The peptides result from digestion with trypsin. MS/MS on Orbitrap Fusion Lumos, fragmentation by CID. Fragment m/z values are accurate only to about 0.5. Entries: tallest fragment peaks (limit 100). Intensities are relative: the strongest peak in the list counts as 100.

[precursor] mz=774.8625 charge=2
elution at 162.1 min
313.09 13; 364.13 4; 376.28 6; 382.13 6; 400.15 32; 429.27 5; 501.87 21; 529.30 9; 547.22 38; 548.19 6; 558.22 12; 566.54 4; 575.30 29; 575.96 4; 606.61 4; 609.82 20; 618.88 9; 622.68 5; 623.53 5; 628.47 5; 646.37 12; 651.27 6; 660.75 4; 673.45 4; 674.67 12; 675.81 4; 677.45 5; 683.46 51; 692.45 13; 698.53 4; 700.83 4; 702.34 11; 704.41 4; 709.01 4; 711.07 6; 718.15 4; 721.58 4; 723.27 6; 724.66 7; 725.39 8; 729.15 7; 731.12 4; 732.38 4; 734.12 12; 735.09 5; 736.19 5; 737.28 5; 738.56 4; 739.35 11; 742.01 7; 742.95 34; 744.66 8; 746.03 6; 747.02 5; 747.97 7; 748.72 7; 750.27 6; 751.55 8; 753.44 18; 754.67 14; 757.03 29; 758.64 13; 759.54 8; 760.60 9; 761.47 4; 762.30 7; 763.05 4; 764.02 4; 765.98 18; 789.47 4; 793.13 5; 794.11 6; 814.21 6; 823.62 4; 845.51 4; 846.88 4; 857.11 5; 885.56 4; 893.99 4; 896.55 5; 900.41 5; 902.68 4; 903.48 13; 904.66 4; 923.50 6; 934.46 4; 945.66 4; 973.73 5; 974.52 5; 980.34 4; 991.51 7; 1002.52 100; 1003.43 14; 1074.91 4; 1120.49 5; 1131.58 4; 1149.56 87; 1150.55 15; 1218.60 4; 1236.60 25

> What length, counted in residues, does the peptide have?
It has 13 residues.

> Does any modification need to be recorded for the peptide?
Yes, this peptide carries a TMT 6/10/11-plex tag on the N-terminus and oxidation on M12.

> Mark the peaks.
313.09 (y2 +M[Oxidation]F), 400.15 (y3 +S), 547.22 (y4 +F), 646.37 (y5 +V), 934.46 (y8 +SSN), 991.51 (y9 +G), 1120.49 (y10 +E), 429.27 (b3 +[TMT6plex]-AGA), 558.22 (b4 +E), 702.34 (b6 +GS), 789.47 (b7 +S), 903.48 (b8 +N), 1002.52 (b9 +V), 1149.56 (b10 +F), 1236.60 (b11 +S), 382.13 (y3-18), 529.30 (y4-18), 1131.58 (b10-18), 1218.60 (b11-18), 765.98 (parent-18^2), 548.19 (y4 isotope), 904.66 (b8 isotope), 1003.43 (b9 isotope), 1150.55 (b10 isotope)

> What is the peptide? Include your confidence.
1) [TMT6plex]-AGAEGSSNVFSM[Oxidation]F	very strong

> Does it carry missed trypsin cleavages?
There are none.

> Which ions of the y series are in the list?
y2, y3, y4, y5, y8, y9 and y10.

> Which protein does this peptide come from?
Myosin regulatory light chain 11 (Myl11, P97457), residues 10 to 22.